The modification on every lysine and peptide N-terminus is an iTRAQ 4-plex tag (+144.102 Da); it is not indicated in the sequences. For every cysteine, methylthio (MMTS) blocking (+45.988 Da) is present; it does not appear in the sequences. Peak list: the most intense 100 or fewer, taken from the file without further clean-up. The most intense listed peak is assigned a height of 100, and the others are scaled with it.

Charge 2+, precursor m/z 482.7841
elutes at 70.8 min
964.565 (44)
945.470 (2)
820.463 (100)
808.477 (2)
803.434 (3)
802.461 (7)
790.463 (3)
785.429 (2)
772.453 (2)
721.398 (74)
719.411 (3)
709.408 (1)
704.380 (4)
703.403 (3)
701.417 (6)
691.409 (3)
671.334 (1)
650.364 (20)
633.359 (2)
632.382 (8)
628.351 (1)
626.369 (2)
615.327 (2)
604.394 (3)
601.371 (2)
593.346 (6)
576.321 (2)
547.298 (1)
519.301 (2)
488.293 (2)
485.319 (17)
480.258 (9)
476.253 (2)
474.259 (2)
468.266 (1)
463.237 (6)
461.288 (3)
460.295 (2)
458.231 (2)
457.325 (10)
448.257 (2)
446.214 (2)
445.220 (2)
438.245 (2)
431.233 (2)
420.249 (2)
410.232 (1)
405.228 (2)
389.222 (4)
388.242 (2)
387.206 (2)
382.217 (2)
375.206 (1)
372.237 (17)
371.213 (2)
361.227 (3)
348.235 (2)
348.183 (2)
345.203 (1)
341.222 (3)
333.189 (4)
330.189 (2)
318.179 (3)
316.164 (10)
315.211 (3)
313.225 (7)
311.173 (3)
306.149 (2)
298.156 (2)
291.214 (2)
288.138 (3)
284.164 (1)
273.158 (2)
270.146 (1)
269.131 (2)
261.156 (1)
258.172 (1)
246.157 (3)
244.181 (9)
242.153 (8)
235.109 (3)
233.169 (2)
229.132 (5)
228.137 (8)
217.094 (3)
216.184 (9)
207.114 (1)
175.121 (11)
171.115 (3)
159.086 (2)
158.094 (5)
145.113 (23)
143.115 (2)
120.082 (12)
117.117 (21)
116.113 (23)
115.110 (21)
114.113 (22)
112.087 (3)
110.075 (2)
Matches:
1) VAGLFSAR (prob. 0.99)
Elemental formula: C41[13C]3H73N12[15N]O11
Mass error: -9.0 ppm
Stretches of unproven order: none
Annotation: R-NH3 immonium 112.087 | tag reporter 114.113 | tag reporter 115.110 | tag reporter 116.113 | tag reporter 117.117 | F immonium 120.082 | y1-NH3 158.094 | internal GL 171.115 | y1 175.121 | internal FS-CO 207.114 | a1 216.184 | y2-NH3 229.132 | internal FS 235.109 | b1 244.181 | y2 246.157 | b2 315.211 | y3-NH3 316.164 | y3 333.189 | b3 372.237 | internal AGLF 389.222 | a4 457.325 | y4-NH3 463.237 | y4 480.258 | b4 485.319 | y5-NH3 576.321 | y5 593.346 | a5 604.394 | b5 632.382 | y6 650.364 | b6-H2O 701.417 | y7-H2O 703.403 | y7-NH3 704.380 | b6 719.411 | y7 721.398 | b7-H2O 772.453 | b7 790.463

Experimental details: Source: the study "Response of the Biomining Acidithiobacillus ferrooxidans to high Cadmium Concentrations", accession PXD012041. Origin (species): Acidithiobacillus ferrooxidans ATCC 53993. Recorded for this sample: strain: ATCC 53993; material: cells; itraq mix: control (114), adapted to 100 mM CdSO4 (115), 60 min shock in 75 mM CdSO4 (116). Protein cleavage by trypsin. Run on TripleTOF 5600.